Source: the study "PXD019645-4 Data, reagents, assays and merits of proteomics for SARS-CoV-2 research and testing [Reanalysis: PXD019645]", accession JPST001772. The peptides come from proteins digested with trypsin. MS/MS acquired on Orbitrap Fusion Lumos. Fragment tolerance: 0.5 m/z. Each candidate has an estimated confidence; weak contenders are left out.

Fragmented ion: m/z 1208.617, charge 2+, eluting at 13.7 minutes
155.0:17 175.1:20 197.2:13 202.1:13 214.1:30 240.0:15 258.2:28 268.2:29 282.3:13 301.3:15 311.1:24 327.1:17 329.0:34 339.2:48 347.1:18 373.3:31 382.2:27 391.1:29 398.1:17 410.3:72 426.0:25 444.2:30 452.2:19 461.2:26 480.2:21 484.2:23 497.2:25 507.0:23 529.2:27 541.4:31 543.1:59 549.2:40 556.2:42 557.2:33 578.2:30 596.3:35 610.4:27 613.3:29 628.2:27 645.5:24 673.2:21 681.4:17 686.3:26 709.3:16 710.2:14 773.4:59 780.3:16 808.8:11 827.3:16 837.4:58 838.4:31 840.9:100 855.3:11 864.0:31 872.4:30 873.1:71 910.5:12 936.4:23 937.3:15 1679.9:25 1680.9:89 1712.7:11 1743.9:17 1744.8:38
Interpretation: VNSDSGIPGLAASVLVVSHGAYM(ox)R - 0.90
Mods: oxidation on M23 | Order not fixed by the main ion series: V1-N2, D4-I7, P8-G9, L10-V16, S18-H19, A21-M23
Interpreted peaks: [(175.1, "y1"), (197.2, "b2-NH3"), (214.1, "b2"), (301.3, "b3"), (398.1, "b4-H2O"), (543.1, "b6-NH3"), (556.2, "y4"), (596.3, "y5-NH3"), (613.3, "y5"), (673.2, "b7"), (827.3, "b9"), (837.4, "y7"), (838.4, "y7 isotope"), (872.4, "y17++"), (936.4, "y8"), (937.3, "y8 isotope"), (1743.9, "y17")]